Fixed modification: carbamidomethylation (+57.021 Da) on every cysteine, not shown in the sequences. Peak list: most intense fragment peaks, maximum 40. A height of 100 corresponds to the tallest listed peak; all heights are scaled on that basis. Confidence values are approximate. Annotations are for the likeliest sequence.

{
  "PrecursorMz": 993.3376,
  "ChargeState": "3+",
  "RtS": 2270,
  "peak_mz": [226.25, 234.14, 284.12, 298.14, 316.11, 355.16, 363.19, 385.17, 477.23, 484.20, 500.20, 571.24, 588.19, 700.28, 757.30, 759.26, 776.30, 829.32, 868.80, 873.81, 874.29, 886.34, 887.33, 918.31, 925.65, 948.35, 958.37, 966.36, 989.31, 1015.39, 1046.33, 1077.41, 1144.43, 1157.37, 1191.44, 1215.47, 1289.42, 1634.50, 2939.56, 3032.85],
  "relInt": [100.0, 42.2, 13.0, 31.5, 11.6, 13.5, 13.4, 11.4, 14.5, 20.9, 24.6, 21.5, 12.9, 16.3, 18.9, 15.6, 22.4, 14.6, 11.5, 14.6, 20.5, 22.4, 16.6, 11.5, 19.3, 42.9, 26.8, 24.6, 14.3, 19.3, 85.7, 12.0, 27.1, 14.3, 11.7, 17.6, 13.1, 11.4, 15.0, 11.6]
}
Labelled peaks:
ion	m/z
y(2) +SK	234.14
y(3) +E	363.19
y(4) +N	477.23
y(6) +S[+79.9663]D	759.26
y(8) +DD	989.31
y(9) +G	1046.33
y(10)^2+ +E	588.19
y(11) +N	1289.42
y(14) +DDD	1634.50
b(3) +DAP	284.12
b(4) +A	355.16
b(5) +E	484.20
b(6) +S	571.24
b(8) +DA	757.30
b(9) +E	886.34
b(10) +E	1015.39
b(11) +E	1144.43
b(12) +A	1215.47
y(7)-H3PO4	776.30
y(9)-H3PO4	948.35
y(10)-H3PO4	1077.41
y(10)-H2O	1157.37
y(11)-H3PO4	1191.44
y(16)-H3PO4^2+	868.80
PAE internal	298.14
DAE internal	316.11
PAES internal	385.17
PAESD internal	500.20
Plausible peptides: {"DAPAESDAEEEAEDDDNEGDDS[+79.9663]DNESK": "secure"}
Mods: phosphorylation on S22; Molecular formula: C109H161N30O66P; Calculated monoisotopic mass: 2976.9902 Da; Precursor error: +0.3 ppm; Share of listed intensity explained: 67%; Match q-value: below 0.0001; Residues the ladder does not order: D1-P3, D7-A8, S22-D23, S26-K27

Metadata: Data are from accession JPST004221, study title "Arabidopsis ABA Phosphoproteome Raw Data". Sample source (organism): Arabidopsis thaliana. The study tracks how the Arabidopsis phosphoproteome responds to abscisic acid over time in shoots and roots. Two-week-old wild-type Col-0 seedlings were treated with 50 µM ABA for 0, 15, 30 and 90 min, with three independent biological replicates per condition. Conditions of this sample: strain: Col-0; genotype: wild type; material: root; treatment: abscisic acid (ABA); dose: 50 µM; time: 0 min; extract: phosphopeptide enrichment (HAMMOC). enzyme=trypsin. MS2 spectra: HCD, acquired on Q Exactive.